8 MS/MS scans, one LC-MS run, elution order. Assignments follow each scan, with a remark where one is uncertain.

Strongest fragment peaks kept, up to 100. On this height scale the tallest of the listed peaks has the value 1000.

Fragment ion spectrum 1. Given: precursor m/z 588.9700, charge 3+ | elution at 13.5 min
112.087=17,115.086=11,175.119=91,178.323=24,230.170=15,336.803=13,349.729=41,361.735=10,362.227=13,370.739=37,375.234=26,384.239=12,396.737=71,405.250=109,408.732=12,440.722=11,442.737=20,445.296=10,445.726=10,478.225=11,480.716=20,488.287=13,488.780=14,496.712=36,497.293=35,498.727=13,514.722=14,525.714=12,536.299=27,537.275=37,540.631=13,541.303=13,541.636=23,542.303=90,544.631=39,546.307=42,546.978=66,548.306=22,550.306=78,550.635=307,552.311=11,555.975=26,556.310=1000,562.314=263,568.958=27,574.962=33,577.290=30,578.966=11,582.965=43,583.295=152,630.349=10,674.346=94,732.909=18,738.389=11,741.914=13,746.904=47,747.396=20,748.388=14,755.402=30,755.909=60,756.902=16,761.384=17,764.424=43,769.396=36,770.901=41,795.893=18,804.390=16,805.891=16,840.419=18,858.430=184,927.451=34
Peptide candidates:
  (+229.16)-TRPRS(+79.97)PSPVSSER	95%
Organism: Mus musculus
Stretches of unproven order: T1-R4, S10-E12
Peaks accounted for: 556.31 is p-H3PO4³⁺, 858.43 is y8, 583.30 is p-NH3³⁺, 405.25 is b5-H3PO4²⁺, 674.35 is y6, 175.12 is y1, 746.90 is b12-H3PO4²⁺, 582.97 is p-H2O³⁺, 370.74 is b4²⁺, 537.28 is b7-H2O²⁺, 497.29 is b7-H3PO4²⁺, 927.45 is y9-H3PO4, 577.29 is y5, 795.89 is b12²⁺, 840.42 is y8-H2O, 112.09 is imm. R-NH3, 761.38 is y7, 230.17 is whole tag, 362.23 is b4-NH3²⁺, 478.23 is y4, 361.74 is b4-H2O²⁺, 445.73 is b5-NH3²⁺

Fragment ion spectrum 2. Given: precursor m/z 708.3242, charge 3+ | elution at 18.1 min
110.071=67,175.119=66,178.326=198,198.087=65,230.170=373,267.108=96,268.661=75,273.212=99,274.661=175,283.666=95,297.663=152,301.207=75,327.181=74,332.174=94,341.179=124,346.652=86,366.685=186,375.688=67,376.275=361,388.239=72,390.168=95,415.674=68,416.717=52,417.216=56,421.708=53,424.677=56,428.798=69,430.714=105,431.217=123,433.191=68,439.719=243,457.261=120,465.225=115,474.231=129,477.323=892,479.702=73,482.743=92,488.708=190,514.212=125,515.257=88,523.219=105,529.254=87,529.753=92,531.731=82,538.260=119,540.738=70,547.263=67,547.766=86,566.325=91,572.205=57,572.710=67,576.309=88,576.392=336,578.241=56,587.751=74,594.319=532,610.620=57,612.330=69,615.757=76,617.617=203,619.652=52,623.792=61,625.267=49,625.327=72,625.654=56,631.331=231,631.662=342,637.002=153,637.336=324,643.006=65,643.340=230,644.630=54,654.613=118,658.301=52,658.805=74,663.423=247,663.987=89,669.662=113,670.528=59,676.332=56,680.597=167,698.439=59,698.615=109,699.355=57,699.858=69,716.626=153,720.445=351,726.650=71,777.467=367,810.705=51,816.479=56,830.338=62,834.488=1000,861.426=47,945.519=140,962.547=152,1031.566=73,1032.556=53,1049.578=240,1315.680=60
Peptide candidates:
  (+229.16)-ASS(+79.97)HSS(+79.97)QSQGGGSVTK(+229.16)	85%
  (+229.16)-ASSHS(+79.97)S(+79.97)QSQGGGSVTK(+229.16)	10%
Organism: Mus musculus
Stretches of unproven order: S3-H4, S6-Q7
Peaks accounted for (top candidate): 834.49 is y7, 477.32 is y2, 594.32 is b4-H3PO4, 230.17 is whole tag, 777.47 is y6, 376.28 is y1, 720.45 is y5, 576.39 is y3, 663.42 is y4, 1049.58 is y9, 488.71 is b7-H3PO4²⁺, 297.66 is b4-H3PO4²⁺, 962.55 is y8, 945.52 is y8-NH3, 341.18 is b5-H3PO4²⁺, 457.26 is b3-H3PO4, 273.21 is a1, 390.17 is b5²⁺, 346.65 is b4²⁺, 301.21 is b1, 1031.57 is y9-H2O, 388.24 is b2, 572.71 is b8-H2O²⁺+i, 110.07 is imm. H, 572.21 is b8-H2O²⁺, 424.68 is b6-H3PO4²⁺, 816.48 is y7-H2O, 1032.56 is y9-NH3

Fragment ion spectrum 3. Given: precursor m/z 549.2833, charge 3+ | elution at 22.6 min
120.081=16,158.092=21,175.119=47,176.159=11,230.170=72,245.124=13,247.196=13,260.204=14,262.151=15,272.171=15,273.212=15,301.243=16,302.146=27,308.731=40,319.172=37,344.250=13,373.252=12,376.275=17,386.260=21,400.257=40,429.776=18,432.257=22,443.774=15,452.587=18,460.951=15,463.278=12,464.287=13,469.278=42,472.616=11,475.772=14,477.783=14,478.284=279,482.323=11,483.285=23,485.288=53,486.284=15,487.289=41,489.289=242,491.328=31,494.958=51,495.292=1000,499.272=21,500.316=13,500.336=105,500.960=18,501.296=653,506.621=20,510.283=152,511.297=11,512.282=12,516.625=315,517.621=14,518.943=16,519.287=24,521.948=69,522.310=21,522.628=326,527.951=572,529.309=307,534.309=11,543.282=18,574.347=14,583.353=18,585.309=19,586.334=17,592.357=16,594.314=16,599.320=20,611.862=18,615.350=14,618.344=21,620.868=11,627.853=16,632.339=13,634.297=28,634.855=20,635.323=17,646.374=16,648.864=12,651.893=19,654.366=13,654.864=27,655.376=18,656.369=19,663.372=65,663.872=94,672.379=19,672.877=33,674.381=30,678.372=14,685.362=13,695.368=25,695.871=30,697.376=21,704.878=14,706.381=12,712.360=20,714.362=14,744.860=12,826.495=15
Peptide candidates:
  (+229.16)-M(+15.99)K(+229.16)ESS(+79.97)PLGSR	95%
  (+229.16)-M(+15.99)K(+229.16)ES(+79.97)SPLGSR	5%
Organism: Mus musculus
Stretches of unproven order: K2-S4
Peaks accounted for (top candidate): 527.95 is p-CH4SO³⁺, 516.63 is p-H3PO4³⁺, 529.31 is y5, 510.28 is b5-H3PO4²⁺, 230.17 is whole tag, 175.12 is y1, 319.17 is y3, 302.15 is y3-NH3, 432.26 is y4, 158.09 is y1-NH3, 543.28 is p-H2O³⁺, 586.33 is y9-H3PO4²⁺, 635.32 is y9²⁺, 262.15 is y2, 475.77 is b4²⁺, 615.35 is b7-H3PO4²⁺, 245.12 is y2-NH3, 685.36 is y7-H3PO4, 512.28 is y5-NH3, 511.30 is y5-H2O

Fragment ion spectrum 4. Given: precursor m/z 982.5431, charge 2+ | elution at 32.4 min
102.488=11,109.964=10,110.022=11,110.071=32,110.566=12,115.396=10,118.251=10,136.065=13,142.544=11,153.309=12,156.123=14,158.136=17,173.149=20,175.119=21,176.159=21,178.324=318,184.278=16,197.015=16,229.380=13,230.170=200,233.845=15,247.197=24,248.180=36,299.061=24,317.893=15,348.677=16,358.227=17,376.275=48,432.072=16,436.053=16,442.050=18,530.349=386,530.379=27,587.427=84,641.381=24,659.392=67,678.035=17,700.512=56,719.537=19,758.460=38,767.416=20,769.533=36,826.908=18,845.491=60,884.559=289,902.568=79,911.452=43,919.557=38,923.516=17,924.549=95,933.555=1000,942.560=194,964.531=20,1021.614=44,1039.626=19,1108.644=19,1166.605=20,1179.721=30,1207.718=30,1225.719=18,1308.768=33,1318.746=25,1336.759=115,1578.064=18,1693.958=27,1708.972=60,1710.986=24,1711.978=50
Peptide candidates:
  (+229.16)-K(+229.16)LS(+79.97)DHSVEPGK(+229.16)	50%
  (+229.16)-K(+229.16)LSDHS(+79.97)VEPGK(+229.16)	50%
Organism: Mus musculus
Peaks accounted for (top candidate): 933.56 is p-H3PO4²⁺, 530.35 is y3, 884.56 is b4-H3PO4, 230.17 is whole tag, 1336.76 is b8-H3PO4, 587.43 is b1, 659.39 is y4, 845.49 is y6, 700.51 is b2, 376.28 is y1, 1021.61 is b5-H3PO4, 758.46 is y5, 769.53 is b3-H3PO4, 110.07 is imm. H, 1207.72 is b7-H3PO4, 641.38 is y4-H2O, 964.53 is b4-H2O, 1166.61 is y9-H3PO4, 1108.64 is b6-H3PO4

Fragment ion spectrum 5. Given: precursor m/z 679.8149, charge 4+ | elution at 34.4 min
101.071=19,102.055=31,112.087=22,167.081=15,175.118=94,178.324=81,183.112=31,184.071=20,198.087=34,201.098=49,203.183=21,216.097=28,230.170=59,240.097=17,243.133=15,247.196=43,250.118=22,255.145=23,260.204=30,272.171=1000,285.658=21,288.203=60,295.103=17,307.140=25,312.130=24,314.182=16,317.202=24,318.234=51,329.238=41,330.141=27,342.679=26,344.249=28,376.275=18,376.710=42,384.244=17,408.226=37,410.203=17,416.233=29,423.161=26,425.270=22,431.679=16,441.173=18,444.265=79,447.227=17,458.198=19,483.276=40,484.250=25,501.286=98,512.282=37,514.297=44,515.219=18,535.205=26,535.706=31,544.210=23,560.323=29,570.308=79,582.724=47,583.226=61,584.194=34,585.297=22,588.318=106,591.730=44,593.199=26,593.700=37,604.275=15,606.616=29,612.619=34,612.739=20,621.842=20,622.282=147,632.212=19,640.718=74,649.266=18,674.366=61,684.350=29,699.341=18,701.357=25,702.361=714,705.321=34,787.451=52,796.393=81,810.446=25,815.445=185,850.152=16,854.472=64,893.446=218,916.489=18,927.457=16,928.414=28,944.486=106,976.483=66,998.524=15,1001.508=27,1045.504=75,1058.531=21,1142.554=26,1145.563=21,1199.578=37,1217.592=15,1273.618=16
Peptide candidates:
  (+229.16)-VDGSNLEGGSQQGPST(+79.97)PPNTPDPR	95%
  (+229.16)-VDGSNLEGGSQQGPS(+79.97)TPPNTPDPR	5%
Organism: Mus musculus
Stretches of unproven order: Q12-T16, P21-D22
Peaks accounted for (top candidate): 272.17 is y2, 702.36 is b5, 893.45 is y8, 815.45 is b6, 622.28 is int PPNTPD, 944.49 is b7, 588.32 is b4, 501.29 is b3, 175.12 is y1, 796.39 is y7, 444.27 is b2, 570.31 is b4-H2O, 976.48 is y9-H3PO4, 674.37 is a5, 230.17 is whole tag, 787.45 is a6, 329.24 is b1, 483.28 is b3-H2O, 198.09 is int SQ-H2O, 102.06 is imm. E, 560.32 is a4, 684.35 is b5-H2O, 216.10 is int SQ, 1001.51 is b8, 330.14 is int GGSQ, 484.25 is y4, 255.15 is y2-NH3, 112.09 is imm. R-NH3, 585.30 is y5, 1058.53 is b9, 1145.56 is b10, 101.07 is imm. Q, 916.49 is a7, 699.34 is y6, 447.23 is y8²⁺, 410.20 is int PPNT, 927.46 is b7-NH3, 1273.62 is b11, 243.13 is int LE, 1217.59 is y12-H3PO4

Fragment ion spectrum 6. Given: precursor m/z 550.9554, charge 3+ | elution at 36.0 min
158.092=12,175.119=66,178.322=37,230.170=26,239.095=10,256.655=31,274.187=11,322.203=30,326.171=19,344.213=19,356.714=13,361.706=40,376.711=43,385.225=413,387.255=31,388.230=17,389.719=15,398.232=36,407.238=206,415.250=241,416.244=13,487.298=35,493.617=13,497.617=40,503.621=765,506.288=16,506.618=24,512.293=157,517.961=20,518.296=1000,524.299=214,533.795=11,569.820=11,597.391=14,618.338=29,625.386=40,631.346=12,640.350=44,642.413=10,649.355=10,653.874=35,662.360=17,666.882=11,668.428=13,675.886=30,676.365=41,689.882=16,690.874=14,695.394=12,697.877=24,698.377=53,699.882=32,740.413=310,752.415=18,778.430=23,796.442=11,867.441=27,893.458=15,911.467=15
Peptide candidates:
  (+229.16)-GGAPLDTS(+79.97)RVNVR	90%
  (+229.16)-GGAPLDT(+79.97)SRVNVR	5%
Organism: Mus musculus
Stretches of unproven order: G1-G2, P4-L5, T7-S8
Peaks accounted for (top candidate): 518.30 is p-H3PO4³⁺, 740.41 is b6, 415.25 is b3, 407.24 is y7-H3PO4²⁺, 175.12 is y1, 640.35 is b11-H3PO4²⁺, 625.39 is b5, 487.30 is y4, 387.26 is a3, 322.20 is y5²⁺, 230.17 is whole tag, 344.21 is b2, 326.17 is int PLD, 388.23 is y3, 689.88 is b12-H3PO4²⁺, 597.39 is a5, 356.71 is y6-H3PO4²⁺, 158.09 is y1-NH3, 569.82 is y10-H3PO4²⁺, 533.80 is b9-H3PO4²⁺, 274.19 is y2

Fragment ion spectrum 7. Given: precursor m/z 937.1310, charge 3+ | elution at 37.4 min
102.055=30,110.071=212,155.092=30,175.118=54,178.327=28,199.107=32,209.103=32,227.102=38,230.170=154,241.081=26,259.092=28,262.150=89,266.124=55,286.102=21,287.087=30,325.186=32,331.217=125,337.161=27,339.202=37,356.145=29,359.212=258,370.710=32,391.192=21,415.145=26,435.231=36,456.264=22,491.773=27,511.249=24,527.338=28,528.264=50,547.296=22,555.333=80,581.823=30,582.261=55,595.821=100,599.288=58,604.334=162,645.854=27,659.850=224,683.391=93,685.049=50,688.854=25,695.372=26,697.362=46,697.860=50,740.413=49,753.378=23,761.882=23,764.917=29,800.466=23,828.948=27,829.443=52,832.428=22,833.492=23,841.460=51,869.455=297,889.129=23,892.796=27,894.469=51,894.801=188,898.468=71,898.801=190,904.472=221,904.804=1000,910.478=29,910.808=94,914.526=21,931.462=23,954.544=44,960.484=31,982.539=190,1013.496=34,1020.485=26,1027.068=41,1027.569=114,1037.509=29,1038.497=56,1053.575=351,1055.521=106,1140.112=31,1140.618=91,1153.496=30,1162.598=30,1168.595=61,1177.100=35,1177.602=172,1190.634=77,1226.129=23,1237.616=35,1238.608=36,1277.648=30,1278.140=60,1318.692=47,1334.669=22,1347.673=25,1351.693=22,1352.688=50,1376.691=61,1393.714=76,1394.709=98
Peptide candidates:
  (+229.16)-EPVQGEIAHQPLQPTGPS(+79.97)SRESR	45%
  (+229.16)-EPVQGEIAHQPLQPTGPSS(+79.97)RESR	40%
  (+229.16)-EPVQGEIAHQPLQPT(+79.97)GPSSRESR	15%
Organism: Mus musculus
Peaks accounted for (top candidate): 1053.58 is b8, 869.46 is b6, 359.21 is b1, 659.85 is b10²⁺, 904.47 is p-H3PO4³⁺, 110.07 is imm. H, 982.54 is b7, 230.17 is whole tag, 331.22 is a1, 1055.52 is y10-H3PO4, 595.82 is b9²⁺, 1394.71 is y13-H3PO4+i, 683.39 is b4, 262.15 is y2, 555.33 is b3, 1190.63 is b9, 1393.71 is y13-H3PO4, 266.12 is int HQ, 175.12 is y1, 829.44 is b13²⁺+i, 841.46 is a6, 697.86 is y13-H3PO4²⁺+i, 528.26 is y10-H3PO4²⁺, 740.41 is b5, 1318.69 is b10, 697.36 is y13-H3PO4²⁺, 954.54 is a7, 339.20 is int QPL, 1177.10 is y22-H3PO4²⁺, 209.10 is int AH, 325.19 is int PVQ, 199.11 is int PT, 1153.50 is y10, 102.06 is imm. E, 764.92 is b12²⁺, 527.34 is a3, 828.95 is b13²⁺, 337.16 is int AHQ, 511.25 is int PVQGE, 931.46 is p-NH3³⁺, 456.26 is b2, 547.30 is y4, 391.19 is y3

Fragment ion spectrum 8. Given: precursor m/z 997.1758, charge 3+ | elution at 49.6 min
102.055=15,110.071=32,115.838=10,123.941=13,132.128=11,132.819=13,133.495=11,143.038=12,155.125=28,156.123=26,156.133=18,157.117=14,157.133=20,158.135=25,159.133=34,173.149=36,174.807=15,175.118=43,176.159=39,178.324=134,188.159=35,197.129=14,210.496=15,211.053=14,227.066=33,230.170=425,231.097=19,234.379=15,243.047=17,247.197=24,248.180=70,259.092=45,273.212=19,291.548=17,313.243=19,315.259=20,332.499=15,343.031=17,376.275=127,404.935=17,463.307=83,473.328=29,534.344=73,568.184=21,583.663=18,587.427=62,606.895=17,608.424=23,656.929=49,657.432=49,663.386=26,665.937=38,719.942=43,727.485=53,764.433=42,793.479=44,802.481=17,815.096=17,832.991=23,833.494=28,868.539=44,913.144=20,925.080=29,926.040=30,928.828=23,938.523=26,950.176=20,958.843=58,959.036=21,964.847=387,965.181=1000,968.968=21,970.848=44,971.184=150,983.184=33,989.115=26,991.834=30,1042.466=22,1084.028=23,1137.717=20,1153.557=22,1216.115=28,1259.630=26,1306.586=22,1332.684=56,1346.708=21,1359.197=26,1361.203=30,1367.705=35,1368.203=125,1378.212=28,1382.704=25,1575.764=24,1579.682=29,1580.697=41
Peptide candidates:
  (+229.16)-K(+229.16)AS(+79.97)LK(+229.16)DSGEYTC(+45.99)ETEASK(+229.16)	75%
  (+229.16)-K(+229.16)ASLK(+229.16)DS(+79.97)GEYTC(+45.99)ETEASK(+229.16)	15%
Organism: Mus musculus
Peaks accounted for (top candidate): 230.17 is whole tag, 376.28 is y1, 463.31 is y2, 534.34 is y3, 587.43 is b1, 727.49 is b3-H3PO4, 657.43 is b6-H3PO4²⁺+i, 656.93 is b6-H3PO4²⁺, 793.48 is b9-H3PO4²⁺, 764.43 is y5, 1580.70 is y12+i, 1579.68 is y12, 663.39 is y4, 1306.59 is y9, 1042.47 is y7, 102.06 is imm. E

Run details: In terms of species, the sample is from Mus musculus. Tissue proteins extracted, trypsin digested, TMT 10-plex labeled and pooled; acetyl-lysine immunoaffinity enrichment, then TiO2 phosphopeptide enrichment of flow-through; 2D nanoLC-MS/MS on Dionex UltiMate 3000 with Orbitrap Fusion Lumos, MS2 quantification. Recorded for this sample: strain: C57BL/6J; material: quadriceps muscle; extract: TiO2 phosphopeptide enrichment (acetyl-lysine flow-through); sex: female; mixed groups: young, aged, aged + Corylin, pooled reference. Digestion protease: trypsin. Recorded on Orbitrap Fusion Lumos.